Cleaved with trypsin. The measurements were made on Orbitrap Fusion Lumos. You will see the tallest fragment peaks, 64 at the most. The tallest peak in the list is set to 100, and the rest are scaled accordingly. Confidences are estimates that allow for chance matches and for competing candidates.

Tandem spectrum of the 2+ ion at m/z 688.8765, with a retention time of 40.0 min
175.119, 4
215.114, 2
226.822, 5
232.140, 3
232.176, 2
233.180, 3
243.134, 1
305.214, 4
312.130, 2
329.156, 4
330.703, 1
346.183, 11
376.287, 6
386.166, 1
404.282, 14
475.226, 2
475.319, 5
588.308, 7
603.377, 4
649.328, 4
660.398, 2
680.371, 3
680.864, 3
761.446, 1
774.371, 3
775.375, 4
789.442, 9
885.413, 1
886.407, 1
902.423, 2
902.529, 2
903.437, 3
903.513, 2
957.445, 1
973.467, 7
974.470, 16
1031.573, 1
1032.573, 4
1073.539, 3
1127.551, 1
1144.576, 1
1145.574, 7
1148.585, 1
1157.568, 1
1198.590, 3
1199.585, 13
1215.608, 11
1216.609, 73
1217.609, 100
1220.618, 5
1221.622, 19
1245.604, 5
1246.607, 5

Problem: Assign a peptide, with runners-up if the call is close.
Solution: (tmtpro)-VAQGELENGR (confidence 0.99)

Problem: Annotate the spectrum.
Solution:
b(1)	404.282
y(3)	346.183
b(5)	789.442
y(5)	588.308
y(9)	973.467
a(1)	376.287
b(2)	475.319
cleaved tag	305.214
b(3)	603.377
y(3)-NH3	329.156
y(1)	175.119
y(2)	232.140
y(7)	774.371
b(4)	660.398
y(8)	902.423
y(4)	475.226
b(6)	902.529
y(2)-NH3	215.114
b(7)	1031.573
AQGE internal	386.166
a(5)	761.446